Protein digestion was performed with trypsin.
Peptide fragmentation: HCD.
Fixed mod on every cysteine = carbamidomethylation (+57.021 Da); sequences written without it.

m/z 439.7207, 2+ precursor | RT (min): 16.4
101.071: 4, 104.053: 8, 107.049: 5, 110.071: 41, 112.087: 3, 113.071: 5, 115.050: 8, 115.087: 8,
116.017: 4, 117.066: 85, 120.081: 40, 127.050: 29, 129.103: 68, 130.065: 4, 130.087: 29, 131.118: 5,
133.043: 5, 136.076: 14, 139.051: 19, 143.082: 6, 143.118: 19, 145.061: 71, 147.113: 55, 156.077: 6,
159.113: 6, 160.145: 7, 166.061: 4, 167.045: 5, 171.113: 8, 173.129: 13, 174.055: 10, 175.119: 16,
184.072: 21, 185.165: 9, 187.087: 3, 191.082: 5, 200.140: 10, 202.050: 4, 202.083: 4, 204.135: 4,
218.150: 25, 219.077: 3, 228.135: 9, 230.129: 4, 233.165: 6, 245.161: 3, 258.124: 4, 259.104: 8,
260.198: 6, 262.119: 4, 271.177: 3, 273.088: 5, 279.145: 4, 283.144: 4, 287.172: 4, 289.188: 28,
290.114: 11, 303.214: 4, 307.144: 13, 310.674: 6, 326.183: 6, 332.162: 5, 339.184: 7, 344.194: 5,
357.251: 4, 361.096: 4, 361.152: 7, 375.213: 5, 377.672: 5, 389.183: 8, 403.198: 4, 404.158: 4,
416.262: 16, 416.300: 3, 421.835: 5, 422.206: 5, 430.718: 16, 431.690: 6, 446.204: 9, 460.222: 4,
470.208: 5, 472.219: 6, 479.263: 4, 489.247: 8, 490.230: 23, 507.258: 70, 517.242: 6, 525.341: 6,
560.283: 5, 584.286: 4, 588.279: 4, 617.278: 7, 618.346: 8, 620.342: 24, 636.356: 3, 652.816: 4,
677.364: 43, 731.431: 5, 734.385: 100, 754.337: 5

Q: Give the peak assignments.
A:
int GG: 115.050
int AA-28: 115.087
a2: 117.066
b2-18: 127.050
y1-18: 129.103
y1-17: 130.087
int AA: 143.082
int GI-28: 143.118
b2: 145.061
y1: 147.113
int GI: 171.113
b3-18: 184.072
y2-18: 200.140
b3: 202.083
y2: 218.150
int GGI: 228.135
b4: 259.104
int W[Dioxidation]A-28: 262.119
y3-18: 271.177
y3: 289.188
int W[Dioxidation]A: 290.114
y5^2+: 310.674
int IW[Dioxidation]: 332.162
y6^2+: 339.184
int W[Dioxidation]AA: 361.152
int GIW[Dioxidation]: 389.183
int IW[Dioxidation]A: 403.198
p-18^2+: 430.718
int GGIW[Dioxidation]: 446.204
int GIW[Dioxidation]A: 460.222
y4-18: 489.247
y4-17: 490.230
y4: 507.258
y5: 620.342
y6: 677.364
y7: 734.385

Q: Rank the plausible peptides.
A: GSGGIW[Dioxidation]AAK (90%)